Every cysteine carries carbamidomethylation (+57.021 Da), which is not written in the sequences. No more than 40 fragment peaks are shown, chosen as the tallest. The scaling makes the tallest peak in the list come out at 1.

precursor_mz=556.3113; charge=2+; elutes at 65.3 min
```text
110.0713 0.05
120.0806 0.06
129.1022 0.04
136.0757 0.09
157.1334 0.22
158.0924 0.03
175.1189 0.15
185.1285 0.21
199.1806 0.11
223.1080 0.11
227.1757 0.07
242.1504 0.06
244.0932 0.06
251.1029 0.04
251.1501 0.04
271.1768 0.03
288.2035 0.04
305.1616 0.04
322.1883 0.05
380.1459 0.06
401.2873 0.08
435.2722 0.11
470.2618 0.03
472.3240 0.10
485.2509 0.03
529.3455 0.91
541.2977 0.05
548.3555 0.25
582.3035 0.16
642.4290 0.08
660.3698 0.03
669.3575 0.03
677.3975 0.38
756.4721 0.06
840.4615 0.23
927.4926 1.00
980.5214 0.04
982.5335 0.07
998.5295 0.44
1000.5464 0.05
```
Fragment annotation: 927.4926 y7; 998.5295 y8; 677.3975 y5; 548.3555 y4; 840.4615 y6; 157.1334 a2; 185.1285 b2; 175.1189 y1; 223.1080 internal SY-CO; 435.2722 y3; 136.0757 immonium Y; 120.0806 immonium F; 380.1459 internal SYE; 322.1883 y2; 251.1029 internal SY; 980.5214 y8-H2O; 305.1616 y2-NH3; 158.0924 y1-NH3; 660.3698 y5-NH3
Sequences that fit:
1. LASYEILFR (confidence 0.99)
Mods: none
Chemical formula: C53H82N12O14
Precursor error: +0.6 ppm
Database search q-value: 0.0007
Residues whose order the peaks leave open: none
Another precursor seems to contribute: LLDQAQAGDNIGALLR/3 at m/z 556.64, with 227.1757 b2; 288.2035 y2; 401.2873 y3; 470.2618 b4; 472.3240 y4; 529.3455 y5; 541.2977 b5; 642.4290 y6; 669.3575 b6; 756.4721 y7

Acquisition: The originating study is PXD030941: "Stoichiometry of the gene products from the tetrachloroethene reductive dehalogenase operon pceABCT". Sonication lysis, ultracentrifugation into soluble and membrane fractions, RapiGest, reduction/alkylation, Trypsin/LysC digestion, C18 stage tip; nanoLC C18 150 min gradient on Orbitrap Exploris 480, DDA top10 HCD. Digest: trypsin. Tandem mass spectra were obtained on Orbitrap Exploris 480.